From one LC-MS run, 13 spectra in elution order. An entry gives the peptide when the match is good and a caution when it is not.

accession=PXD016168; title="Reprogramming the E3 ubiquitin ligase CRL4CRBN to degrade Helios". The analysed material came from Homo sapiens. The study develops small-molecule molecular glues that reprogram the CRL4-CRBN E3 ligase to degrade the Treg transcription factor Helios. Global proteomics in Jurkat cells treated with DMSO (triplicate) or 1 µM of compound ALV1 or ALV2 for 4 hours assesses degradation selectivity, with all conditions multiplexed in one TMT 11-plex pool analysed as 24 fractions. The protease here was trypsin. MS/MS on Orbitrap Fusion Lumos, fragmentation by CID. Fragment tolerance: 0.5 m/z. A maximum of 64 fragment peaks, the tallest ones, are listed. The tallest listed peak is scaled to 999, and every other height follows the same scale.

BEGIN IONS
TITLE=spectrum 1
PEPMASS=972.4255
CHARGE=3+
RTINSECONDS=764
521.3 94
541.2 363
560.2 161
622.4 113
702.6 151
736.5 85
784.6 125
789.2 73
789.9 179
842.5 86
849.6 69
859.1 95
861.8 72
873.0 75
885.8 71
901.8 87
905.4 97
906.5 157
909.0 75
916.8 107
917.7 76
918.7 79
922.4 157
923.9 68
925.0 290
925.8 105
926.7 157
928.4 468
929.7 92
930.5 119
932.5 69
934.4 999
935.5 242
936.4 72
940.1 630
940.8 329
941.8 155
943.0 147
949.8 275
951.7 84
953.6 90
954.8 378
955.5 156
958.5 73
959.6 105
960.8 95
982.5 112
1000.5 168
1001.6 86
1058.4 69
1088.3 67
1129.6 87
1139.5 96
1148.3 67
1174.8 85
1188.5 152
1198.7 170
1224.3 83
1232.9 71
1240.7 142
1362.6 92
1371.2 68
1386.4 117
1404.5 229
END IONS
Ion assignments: y5 (521.3) | y6 +T (622.4) | y7 +N (736.5) | y9 +PT (934.4) | y17²⁺ (789.2) | y18²⁺ +S[Phospho] (873.0) | y19²⁺ +G (901.8) | y21²⁺ +GG (958.5) | b8 (1000.5) | b28²⁺ (1371.2) | b12-H3PO4 (1240.7) | b8-H2O or b20-H2O²⁺ (982.5) | p-H3PO4³⁺ (940.1) | y9 isotope (935.5) | b8 isotope (1001.6)
Best match: [TMT6plex]-ASPSENNAGGGS[Phospho]PSSGSGGNPTNTSGTTR
ID confidence: 65%
Close rivals: [TMT6plex]-ASPSENNAGGGSPSSGS[Phospho]GGNPTNTSGTTR [5%]; [TMT6plex]-ASPSENNAGGGSPS[Phospho]SGSGGNPTNTSGTTR [5%]; [TMT6plex]-ASPSENNAGGGSPSS[Phospho]GSGGNPTNTSGTTR [5%]
The peaks do not settle the modification site.
From protein: SNF-related serine/threonine-protein kinase (SNRK, Q9NRH2)
Protein's organism: Homo sapiens
Measured neutral mass: 2914.255 Da

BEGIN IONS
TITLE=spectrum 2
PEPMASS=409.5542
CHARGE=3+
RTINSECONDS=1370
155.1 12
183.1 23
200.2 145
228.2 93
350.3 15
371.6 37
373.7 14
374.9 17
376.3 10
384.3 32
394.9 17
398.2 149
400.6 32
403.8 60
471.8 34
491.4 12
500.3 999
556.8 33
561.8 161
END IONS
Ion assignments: y5²⁺ (471.8) | y6²⁺ +G (500.3) | y7²⁺ +L (556.8) | y7³⁺ (371.6) | b2 +NL (228.2) | a2 (200.2) | p-H2O³⁺ (403.8)
Best match: NLGDQWHK[TMT6plex]
ID confidence: 99%
Chemical formula: C52[13C]4H84N15[15N]O15
Theoretical neutral mass: 1225.6407 Da
Matched intensity: 74%
From protein: Ribose-5-phosphate isomerase (RPIA, P49247)
Protein's organism: Homo sapiens
Measured neutral mass: 1225.641 Da
Residues the ladder does not order: D4-K8

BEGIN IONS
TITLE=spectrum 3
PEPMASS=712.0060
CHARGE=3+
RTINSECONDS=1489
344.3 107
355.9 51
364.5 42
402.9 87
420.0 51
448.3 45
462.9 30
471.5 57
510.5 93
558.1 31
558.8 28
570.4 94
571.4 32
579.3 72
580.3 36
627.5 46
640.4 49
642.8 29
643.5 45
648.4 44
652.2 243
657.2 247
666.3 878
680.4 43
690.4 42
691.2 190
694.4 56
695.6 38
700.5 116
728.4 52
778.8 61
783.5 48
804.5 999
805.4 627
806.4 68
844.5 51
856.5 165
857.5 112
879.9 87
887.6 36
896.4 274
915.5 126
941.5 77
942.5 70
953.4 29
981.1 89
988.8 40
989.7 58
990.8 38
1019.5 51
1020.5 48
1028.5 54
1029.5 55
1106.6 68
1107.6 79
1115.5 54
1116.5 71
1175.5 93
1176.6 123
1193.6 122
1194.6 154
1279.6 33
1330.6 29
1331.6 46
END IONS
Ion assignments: y4 (448.3) | y5 +M (579.3) | y7 +PQ (804.5) | y7²⁺ (402.9) | y8 +H (941.5) | y8²⁺ (471.5) | y9 +S (1028.5) | y10 +S (1115.5) | b1 +[TMT6plex]-N (344.3) | b3 +PE (570.4) | b4 +G (627.5) | b5 +T (728.4) | b6 +Q (856.5) | b7 +Y (1019.5) | b7²⁺ (510.5) | b8 +S (1106.6) | b9 +S (1193.6) | b10 +H (1330.6) | b10²⁺ (666.3) | y6-NH3 (690.4) | b9-H2O (1175.5) | b9-NH3 (1176.6) | a5 (700.5) | b3 isotope (571.4) | y5 isotope (580.3) | y7 isotope (805.4) | b6 isotope (857.5)
Best match: [TMT6plex]-NPEGTQYSSHPQMAAMR
ID confidence: 99%
Chemical formula: C86[13C]4H141N26[15N]O29S2
Theoretical neutral mass: 2132.9934 Da
Matched intensity: 61%
From protein: Thymocyte selection-associated high mobility group box protein TOX (TOX, O94900)
Protein's organism: Homo sapiens
Measured neutral mass: 2132.996 Da
Residues the ladder does not order: P2-E3, P11-Q12, A14-R17

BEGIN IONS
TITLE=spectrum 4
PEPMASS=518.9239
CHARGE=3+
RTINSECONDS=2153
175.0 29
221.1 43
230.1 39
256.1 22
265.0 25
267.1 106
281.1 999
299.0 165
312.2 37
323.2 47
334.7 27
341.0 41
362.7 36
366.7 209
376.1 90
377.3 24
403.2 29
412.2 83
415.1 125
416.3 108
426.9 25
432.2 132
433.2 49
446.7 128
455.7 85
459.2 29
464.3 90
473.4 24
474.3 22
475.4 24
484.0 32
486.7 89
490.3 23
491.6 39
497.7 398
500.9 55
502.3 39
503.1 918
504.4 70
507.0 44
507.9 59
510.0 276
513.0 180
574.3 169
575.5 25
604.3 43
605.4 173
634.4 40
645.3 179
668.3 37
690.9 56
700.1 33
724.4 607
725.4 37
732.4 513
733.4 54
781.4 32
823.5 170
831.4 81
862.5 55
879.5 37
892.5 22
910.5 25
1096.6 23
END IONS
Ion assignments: y2 +HR (312.2) | y3 +M[Oxidation] (459.2) | y3²⁺ (230.1) | y4 +D (574.3) | y5 +A (645.3) | y5²⁺ (323.2) | y6 +S (732.4) | y6²⁺ (366.7) | y7 +V (831.4) | y8²⁺ +Y (497.7) | b2 +[TMT6plex]-FS (464.3) | b4 +PY (724.4) | b5 +V (823.5) | b5²⁺ (412.2) | b6 +S (910.5) | b6²⁺ (455.7) | b8 +AD (1096.6) | b10²⁺ +M[Oxidation]H (690.9) | b6-H2O (892.5) | b6-H2O²⁺ (446.7) | p-H2O³⁺ (513.0) | y4 isotope (575.5) | b4 isotope (725.4) | y6 isotope (733.4)
Best match: [TMT6plex]-FSPYVSADM[Oxidation]HR
ID confidence: 99%
Chemical formula: C66[13C]4H104N17[15N]O20S
Theoretical neutral mass: 1553.7500 Da
Matched intensity: 44%
From protein: COP9 signalosome complex subunit 1 (GPS1, Q13098)
Protein's organism: Homo sapiens
Measured neutral mass: 1553.750 Da
Cleavage: one end was not made by the enzyme
Residues the ladder does not order: F1-S2

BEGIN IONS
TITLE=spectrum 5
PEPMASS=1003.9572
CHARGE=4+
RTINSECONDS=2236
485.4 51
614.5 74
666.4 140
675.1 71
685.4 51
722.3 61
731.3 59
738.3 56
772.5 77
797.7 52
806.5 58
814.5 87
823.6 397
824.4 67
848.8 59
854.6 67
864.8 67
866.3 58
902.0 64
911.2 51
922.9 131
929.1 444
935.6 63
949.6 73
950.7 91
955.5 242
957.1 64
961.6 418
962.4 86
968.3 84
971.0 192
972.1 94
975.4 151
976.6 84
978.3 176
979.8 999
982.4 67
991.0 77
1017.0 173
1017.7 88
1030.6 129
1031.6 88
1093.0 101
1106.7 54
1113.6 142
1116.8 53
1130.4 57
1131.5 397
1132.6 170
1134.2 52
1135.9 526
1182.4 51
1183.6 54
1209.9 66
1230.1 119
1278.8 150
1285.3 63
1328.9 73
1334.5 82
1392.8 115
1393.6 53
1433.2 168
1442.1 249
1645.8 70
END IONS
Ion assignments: y5 (666.4) | y7 +EA (866.3) | y14 (1645.8) | y14²⁺ (823.6) | y17²⁺ +PGT[Phospho] (991.0) | y23²⁺ (1278.8) | y26²⁺ +PQT (1442.1) | y26³⁺ (961.6) | b3 +[TMT6plex]-VGV (485.4) | b4 +E (614.5) | b5 +A (685.4) | b6 +S (772.5) | b8 +EE (1030.6) | b9 +T (1131.5) | b18²⁺ (1017.0) | b24²⁺ (1334.5) | b26³⁺ +HQ (978.3) | b29³⁺ +SQE (1093.0) | y26-H3PO4²⁺ (1392.8) | b9-H2O (1113.6) | b21-H3PO4²⁺ (1135.9) | b24-H3PO4²⁺ (1285.3) | y25³⁺ or y26-H3PO4³⁺ (929.1) | p-H3PO4⁴⁺ (979.8) | b8 isotope (1031.6) | b9 isotope (1132.6)
Best match: [TMT6plex]-VGVEASEETPQTSSSSARPGT[Phospho]PSDHQSQEASQFER
ID confidence: 75%
Measured neutral mass: 4011.800 Da

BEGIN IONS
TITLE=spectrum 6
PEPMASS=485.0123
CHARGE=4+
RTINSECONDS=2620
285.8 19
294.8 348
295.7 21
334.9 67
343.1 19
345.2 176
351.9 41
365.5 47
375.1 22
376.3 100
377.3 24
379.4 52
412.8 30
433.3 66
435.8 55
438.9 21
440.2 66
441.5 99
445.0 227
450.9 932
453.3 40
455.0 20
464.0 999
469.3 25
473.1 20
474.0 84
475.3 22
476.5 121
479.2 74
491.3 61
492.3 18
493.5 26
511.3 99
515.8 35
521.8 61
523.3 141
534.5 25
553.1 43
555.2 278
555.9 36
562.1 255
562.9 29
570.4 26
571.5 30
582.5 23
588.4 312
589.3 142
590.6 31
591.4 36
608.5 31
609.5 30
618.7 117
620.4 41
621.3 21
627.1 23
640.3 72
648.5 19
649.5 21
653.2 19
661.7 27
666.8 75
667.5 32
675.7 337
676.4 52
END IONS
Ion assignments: y1 +K[TMT6plex] (376.3) | y2 +D (491.3) | y3 +P (588.4) | y3²⁺ (294.8) | b3 +[TMT6plex]-QFD (620.4) | b7²⁺ (562.1) | b8²⁺ +L (618.7) | b9²⁺ +N (675.7) | b9³⁺ (450.9) | y1 isotope (377.3) | y2 isotope (492.3) | y3 isotope (589.3) | b3 isotope (621.3)
Best match: [TMT6plex]-QFDHLN[Deamidated]HLNPDK[TMT6plex]
ID confidence: 80%
Close rivals: [TMT6plex]-QFDHLNHLN[Deamidated]PDK[TMT6plex] [10%]; [TMT6plex]-Q[Deamidated]FDHLNHLNPDK[TMT6plex] [5%]
The peaks do not settle the modification site.
From protein: Nucleobindin-2 (NUCB2, P80303)
Protein's organism: Homo sapiens
Measured neutral mass: 1936.020 Da

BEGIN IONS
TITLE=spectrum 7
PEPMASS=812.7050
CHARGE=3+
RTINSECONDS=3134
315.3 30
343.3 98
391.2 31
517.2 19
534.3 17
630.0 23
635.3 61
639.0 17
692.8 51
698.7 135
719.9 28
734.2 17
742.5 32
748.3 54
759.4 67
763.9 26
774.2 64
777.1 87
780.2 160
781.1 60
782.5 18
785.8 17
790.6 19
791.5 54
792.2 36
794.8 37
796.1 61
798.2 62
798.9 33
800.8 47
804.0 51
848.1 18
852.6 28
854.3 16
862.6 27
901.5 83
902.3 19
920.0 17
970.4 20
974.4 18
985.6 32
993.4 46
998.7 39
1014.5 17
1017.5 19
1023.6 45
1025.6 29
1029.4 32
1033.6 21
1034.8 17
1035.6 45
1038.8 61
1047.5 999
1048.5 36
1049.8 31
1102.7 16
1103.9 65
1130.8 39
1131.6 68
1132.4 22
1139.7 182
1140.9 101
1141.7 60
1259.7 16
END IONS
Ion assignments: y3 +SER (391.2) | y5 +DE (635.3) | y7 +QV (862.6) | y8 +S[Phospho] (1029.4) | y19²⁺ (1047.5) | b1 +[TMT6plex]-I (343.3) | b8 (1033.6) | b15²⁺ (901.5) | b17²⁺ +DE (1023.6) | y19-H3PO4²⁺ (998.7) | a1 (315.3) | p-H3PO4³⁺ (780.2)
Best match: [TMT6plex]-ISSEQTGTSSSLS[Phospho]QVDESER
ID confidence: 40%
Close rivals: [TMT6plex]-ISSEQTGTS[Phospho]SSLSQVDESER [20%]; [TMT6plex]-ISSEQTGTSS[Phospho]SLSQVDESER [15%]; [TMT6plex]-ISSEQTGTSSS[Phospho]LSQVDESER [15%]
The peaks do not settle the modification site.
From protein: Centrosomal protein of 295 kDa (CEP295, Q9C0D2)
Protein's organism: Homo sapiens
Measured neutral mass: 2435.093 Da

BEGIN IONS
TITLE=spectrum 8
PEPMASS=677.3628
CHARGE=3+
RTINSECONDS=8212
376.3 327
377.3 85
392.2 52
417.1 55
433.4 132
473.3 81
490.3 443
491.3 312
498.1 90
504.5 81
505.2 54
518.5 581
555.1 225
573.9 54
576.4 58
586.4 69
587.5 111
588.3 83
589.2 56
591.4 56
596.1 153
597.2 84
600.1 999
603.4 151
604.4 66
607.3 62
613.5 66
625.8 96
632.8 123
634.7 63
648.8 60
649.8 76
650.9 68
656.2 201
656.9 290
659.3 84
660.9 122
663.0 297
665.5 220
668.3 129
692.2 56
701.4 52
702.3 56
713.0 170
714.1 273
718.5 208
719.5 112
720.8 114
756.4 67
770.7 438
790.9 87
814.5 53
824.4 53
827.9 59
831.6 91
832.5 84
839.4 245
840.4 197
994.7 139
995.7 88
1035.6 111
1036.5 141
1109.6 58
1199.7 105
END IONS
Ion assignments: y1 +K[TMT6plex] (376.3) | y2 +N (490.3) | y3 +L (603.4) | y4 +D (718.5) | y5 +L (831.6) | y6 +Y (994.7) | y6²⁺ (498.1) | y8²⁺ +PV (596.1) | b5 (839.4) | b7 +PV (1035.6) | b7²⁺ (518.5) | b8²⁺ +Y (600.1) | b10²⁺ +LD (714.1) | b11²⁺ +L (770.7) | y2-NH3 (473.3) | y3-NH3 (586.4) | y4-NH3 (701.4) | y5-NH3 (814.5) | y1 isotope (377.3) | y3 isotope (604.4) | y4 isotope (719.5) | y6 isotope (995.7)
Best match: [TMT6plex]-TTEMM[Oxidation]PVYLDLNK[TMT6plex] with an M+1 precursor
ID confidence: 80%
Close rivals: [TMT6plex]-TTEM[Oxidation]MPVYLDLNK[TMT6plex] with an M+1 precursor [20%]
The peaks do not settle the modification site.
From protein: E3 ISG15--protein ligase HERC5 (HERC5, Q9UII4)
Protein's organism: Homo sapiens
Measured neutral mass: 2029.067 Da (M+1 peak)

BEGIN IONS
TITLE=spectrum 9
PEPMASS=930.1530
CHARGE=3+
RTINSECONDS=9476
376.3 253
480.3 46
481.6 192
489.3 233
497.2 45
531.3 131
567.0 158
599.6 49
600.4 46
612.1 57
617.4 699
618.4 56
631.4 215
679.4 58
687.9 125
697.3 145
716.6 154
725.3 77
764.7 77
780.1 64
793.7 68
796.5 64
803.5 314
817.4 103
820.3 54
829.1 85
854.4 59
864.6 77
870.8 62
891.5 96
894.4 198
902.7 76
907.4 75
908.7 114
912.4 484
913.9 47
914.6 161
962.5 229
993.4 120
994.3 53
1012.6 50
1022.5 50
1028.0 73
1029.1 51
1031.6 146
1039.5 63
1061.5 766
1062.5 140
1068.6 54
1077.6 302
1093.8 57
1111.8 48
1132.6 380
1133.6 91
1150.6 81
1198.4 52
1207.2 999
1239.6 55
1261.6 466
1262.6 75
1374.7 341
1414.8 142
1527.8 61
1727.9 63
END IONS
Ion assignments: y1 +K[TMT6plex] (376.3) | y2 +L (489.3) | y3 +Q (617.4) | y4 +V (716.6) | y5 +S (803.5) | y7 +VE (1031.6) | y11 (1414.8) | y12 +L (1527.8) | y12²⁺ (764.7) | y13²⁺ +E (829.1) | y14 +A (1727.9) | y14²⁺ (864.6) | y15²⁺ +V (913.9) | b6 (891.5) | b7 +A (962.5) | b8 +V (1061.5) | b8²⁺ (531.3) | b9 +A (1132.6) | b9²⁺ (567.0) | b10 +E (1261.6) | b11 +L (1374.7) | b11²⁺ (687.9) | b17²⁺ (993.4) | b21²⁺ (1207.2) | b18-H2O²⁺ (1028.0) | b19-H2O²⁺ (1077.6) | y3 isotope (618.4) | b8 isotope (1062.5) | b9 isotope (1133.6) | b10 isotope (1262.6)
Best match: [TMT6plex]-MESADQAVAELN[Ammonia-loss]GTQVESVQLK[TMT6plex]
ID confidence: 60%
Close rivals: [TMT6plex]-MESADQAVAELNGTQ[Ammonia-loss]VESVQLK[TMT6plex] [10%]
The peaks do not settle the modification site.
Measured neutral mass: 2787.437 Da

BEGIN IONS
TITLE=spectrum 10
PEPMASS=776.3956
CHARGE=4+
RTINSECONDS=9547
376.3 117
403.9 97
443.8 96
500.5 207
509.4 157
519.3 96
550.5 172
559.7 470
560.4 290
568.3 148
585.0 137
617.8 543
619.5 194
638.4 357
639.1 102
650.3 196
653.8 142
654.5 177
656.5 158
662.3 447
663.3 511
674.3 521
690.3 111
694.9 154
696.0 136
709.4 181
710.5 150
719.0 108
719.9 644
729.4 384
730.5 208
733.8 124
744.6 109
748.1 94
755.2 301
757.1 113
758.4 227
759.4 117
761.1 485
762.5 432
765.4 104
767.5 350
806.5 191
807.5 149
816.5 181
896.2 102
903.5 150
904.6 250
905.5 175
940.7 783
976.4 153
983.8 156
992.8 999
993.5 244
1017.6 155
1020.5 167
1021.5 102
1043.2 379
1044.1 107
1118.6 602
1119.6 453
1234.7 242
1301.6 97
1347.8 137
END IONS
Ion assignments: y5 (519.3) | y7 +PL (729.4) | y8 +S (816.5) | y9 +S (903.5) | y12²⁺ +PFQ (638.4) | y20²⁺ (992.8) | y21²⁺ +T (1043.2) | b6 (904.6) | b7 +L (1017.6) | b8 +T (1118.6) | y7 isotope (730.5) | b6 isotope (905.5) | b8 isotope (1119.6)
Best match: [TMT6plex]-TEVEDTLTPPPSDAGSPFQSSPLSLGSR with an M+1 precursor
ID confidence: 90%
Chemical formula: C131[13C]4H214N33[15N]O49
Theoretical neutral mass: 3100.5403 Da
Matched intensity: 28%
From protein: Sterol regulatory element-binding protein 1 (SREBF1, P36956)
Protein's organism: Homo sapiens
Measured neutral mass: 3101.553 Da (M+1 peak)
Residues the ladder does not order: T1-T6, P9-S16, P17-Q19, P22-L23, S24-R28

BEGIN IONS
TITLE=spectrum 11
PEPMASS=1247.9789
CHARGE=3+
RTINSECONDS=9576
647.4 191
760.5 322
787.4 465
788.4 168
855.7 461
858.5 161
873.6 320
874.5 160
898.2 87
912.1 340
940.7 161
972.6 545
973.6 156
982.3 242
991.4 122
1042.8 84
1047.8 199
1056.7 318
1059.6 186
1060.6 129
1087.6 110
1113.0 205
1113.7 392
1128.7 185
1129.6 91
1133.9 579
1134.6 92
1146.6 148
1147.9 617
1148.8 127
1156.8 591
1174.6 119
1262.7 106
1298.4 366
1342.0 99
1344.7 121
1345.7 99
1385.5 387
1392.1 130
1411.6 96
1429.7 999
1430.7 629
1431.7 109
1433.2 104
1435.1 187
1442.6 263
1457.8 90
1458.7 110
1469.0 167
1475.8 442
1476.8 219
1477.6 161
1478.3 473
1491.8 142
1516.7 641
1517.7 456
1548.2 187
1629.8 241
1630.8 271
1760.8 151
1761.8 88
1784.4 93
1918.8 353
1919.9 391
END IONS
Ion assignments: y8 (787.4) | y9 +A (858.5) | y11 +QT (1087.6) | y12 +S (1174.6) | y15 +PAS (1429.7) | y16 +S (1516.7) | y17 +L (1629.8) | y18 +M (1760.8) | y20 +GT (1918.8) | y23²⁺ +PHL (1133.9) | y26²⁺ +PTM (1298.4) | y27²⁺ +S (1342.0) | y28²⁺ +S (1385.5) | y29²⁺ +V (1435.1) | y31²⁺ +LL (1548.2) | b5 (647.4) | b6 +L (760.5) | b7 +L (873.6) | b8 +V (972.6) | b9 +S (1059.6) | b10 +S (1146.6) | b12 +PT (1344.7) | b13 +M (1475.8) | b15²⁺ +PH (855.7) | b16²⁺ +L (912.1) | b17²⁺ +G (940.7) | b18²⁺ +T (991.4) | b19²⁺ +M (1056.7) | b20²⁺ +L (1113.0) | b21²⁺ +S (1156.8) | b26²⁺ (1392.1) | b27²⁺ +T (1442.6) | b10-H2O (1128.7) | b13-H2O (1457.8) | b18-H2O²⁺ (982.3) | b19-H2O²⁺ (1047.8) | b21-H2O²⁺ (1147.9) | b28-H2O²⁺ (1469.0) | y8 isotope (788.4) | b7 isotope (874.5) | b8 isotope (973.6) | b9 isotope (1060.6) | b10-H2O isotope (1129.6) | b12 isotope (1345.7) | y15 isotope (1430.7) | b13 isotope (1476.8) | y16 isotope (1517.7) | y17 isotope (1630.8) | y18 isotope (1761.8) | y20 isotope (1919.9)
Best match: [TMT6plex]-SSSGVLLVSSPTMPHLGTMLSPASSQTAPSSQAAAR with an M+1 precursor
ID confidence: 85%
Close rivals: [TMT6plex]-SSSGVLLVSSPTMPHLGTMLSPASSQ[Deamidated]TAPSSQAAAR [10%]
The extra dalton could be deamidation or an isotope peak.
Chemical formula: C155[13C]4H267N44[15N]O54S2
Theoretical neutral mass: 3739.9076 Da
Matched intensity: 87%
From protein: Nuclear factor related to kappa-B-binding protein (NFRKB, Q6P4R8)
Protein's organism: Homo sapiens
Measured neutral mass: 3740.915 Da (M+1 peak)
Residues the ladder does not order: S1-V5, P11-T12, P14-H15, P22-S24, P29-R36

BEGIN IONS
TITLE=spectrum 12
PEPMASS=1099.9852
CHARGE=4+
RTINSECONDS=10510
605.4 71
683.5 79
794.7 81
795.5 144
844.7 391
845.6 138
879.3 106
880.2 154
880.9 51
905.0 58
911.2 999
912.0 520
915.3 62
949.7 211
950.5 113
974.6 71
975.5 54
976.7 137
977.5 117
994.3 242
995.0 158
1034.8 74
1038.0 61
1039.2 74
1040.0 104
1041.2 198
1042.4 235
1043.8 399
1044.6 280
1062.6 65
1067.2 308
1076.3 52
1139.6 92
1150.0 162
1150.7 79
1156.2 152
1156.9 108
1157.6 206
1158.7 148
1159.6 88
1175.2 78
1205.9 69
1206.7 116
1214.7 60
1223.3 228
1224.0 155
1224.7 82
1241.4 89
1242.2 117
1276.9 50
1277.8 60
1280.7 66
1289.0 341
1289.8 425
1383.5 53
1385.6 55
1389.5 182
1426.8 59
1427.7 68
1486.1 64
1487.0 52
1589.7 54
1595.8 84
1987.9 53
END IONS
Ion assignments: y16²⁺ (911.2) | y17²⁺ +M (976.7) | y18²⁺ +E (1041.2) | y20²⁺ +TE (1156.2) | y21²⁺ +V (1205.9) | y22²⁺ +A (1241.4) | y23²⁺ +A (1276.9) | y27²⁺ (1486.1) | b5 (683.5) | b8 +DED (1042.4) | b9 +D (1157.6) | b12 +PTA (1426.8) | b19²⁺ (1043.8) | b22²⁺ +TEE (1223.3) | b23²⁺ +M (1289.0) | b25²⁺ +PP (1385.6) | b9-H2O (1139.6)
Best match: [TMT6plex]-LGLGIDEDDPTADDTSAAVTEEMPPLEGDDDTSRM[Oxidation]EEVD with an M+1 precursor
ID confidence: 35%
Measured neutral mass: 4395.912 Da (M+1 peak)

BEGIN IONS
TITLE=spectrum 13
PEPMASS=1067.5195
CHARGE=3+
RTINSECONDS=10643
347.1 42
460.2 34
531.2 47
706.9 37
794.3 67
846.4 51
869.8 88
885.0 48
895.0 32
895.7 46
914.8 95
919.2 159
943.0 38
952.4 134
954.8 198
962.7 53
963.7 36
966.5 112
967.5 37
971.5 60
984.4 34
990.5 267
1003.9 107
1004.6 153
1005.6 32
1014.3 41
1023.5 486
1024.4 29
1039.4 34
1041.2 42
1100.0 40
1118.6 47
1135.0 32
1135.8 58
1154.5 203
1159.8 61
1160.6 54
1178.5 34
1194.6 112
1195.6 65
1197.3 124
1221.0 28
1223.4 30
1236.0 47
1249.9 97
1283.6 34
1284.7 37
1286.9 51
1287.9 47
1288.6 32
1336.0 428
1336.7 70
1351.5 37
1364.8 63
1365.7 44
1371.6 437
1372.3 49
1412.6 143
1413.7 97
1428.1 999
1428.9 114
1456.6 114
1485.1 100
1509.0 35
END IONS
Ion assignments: y4 (347.1) | y5 +I (460.2) | y6 +A (531.2) | y13 (1194.6) | y15 +AV (1364.8) | y19²⁺ (895.0) | y21²⁺ +YE (1041.2) | b6 (966.5) | b9 +PGY (1283.6) | b10 +E (1412.6) | b13²⁺ +PEV (869.8) | b14²⁺ +V (919.2) | b15²⁺ +A (954.8) | b16²⁺ +V (1003.9) | b23²⁺ (1336.0) | b24²⁺ +A (1371.6) | b25²⁺ +I (1428.1) | b26²⁺ +G (1456.6) | b27²⁺ +G (1485.1) | b6 isotope (967.5) | y13 isotope (1195.6) | y15 isotope (1365.7) | b10 isotope (1413.7)
Best match: [TMT6plex]-C[Carbamidomethyl]FSIDNPGYEPEVVAVHPGGDTVAIGGVD
ID confidence: 90%
Chemical formula: C138[13C]4H215N34[15N]O47S
Theoretical neutral mass: 3199.5335 Da
Matched intensity: 54%
From protein: WD repeat-containing protein 1 (WDR1, O75083)
Protein's organism: Homo sapiens
Measured neutral mass: 3199.537 Da
Cleavage: one end was not made by the enzyme
Residues the ladder does not order: C1-N6, P7-G8, P11-V13, H17-V23, V28-D29